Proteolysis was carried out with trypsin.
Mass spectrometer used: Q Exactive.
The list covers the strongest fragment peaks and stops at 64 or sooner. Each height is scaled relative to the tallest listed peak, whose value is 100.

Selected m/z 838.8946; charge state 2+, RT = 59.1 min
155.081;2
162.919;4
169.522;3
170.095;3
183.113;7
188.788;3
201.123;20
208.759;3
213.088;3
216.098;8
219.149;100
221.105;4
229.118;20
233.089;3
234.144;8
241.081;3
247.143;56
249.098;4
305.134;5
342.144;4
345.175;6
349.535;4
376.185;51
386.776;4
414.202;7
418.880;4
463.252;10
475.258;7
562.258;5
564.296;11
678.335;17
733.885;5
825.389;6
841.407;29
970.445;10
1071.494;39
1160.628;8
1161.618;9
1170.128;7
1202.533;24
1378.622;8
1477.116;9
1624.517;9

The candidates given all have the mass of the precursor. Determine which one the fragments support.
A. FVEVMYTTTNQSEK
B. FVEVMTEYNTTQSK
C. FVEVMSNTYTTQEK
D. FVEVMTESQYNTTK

FVEVMTEYNTTQSK (B). The b and y ions that match come to 5 for A, 11 for B, 5 for C and 8 for D.

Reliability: near certain, 99%
Annotation: internal VE-CO at 201.123, internal NT at 216.098, a2 at 219.149, internal VE at 229.118, y2 at 234.144, b2 at 247.143, y3-NH3 at 345.175, b3 at 376.185, y4 at 463.252, b4 at 475.258, y5 at 564.296, y6 at 678.335, y7 at 841.407, y8 at 970.445, y9 at 1071.494, y10 at 1202.533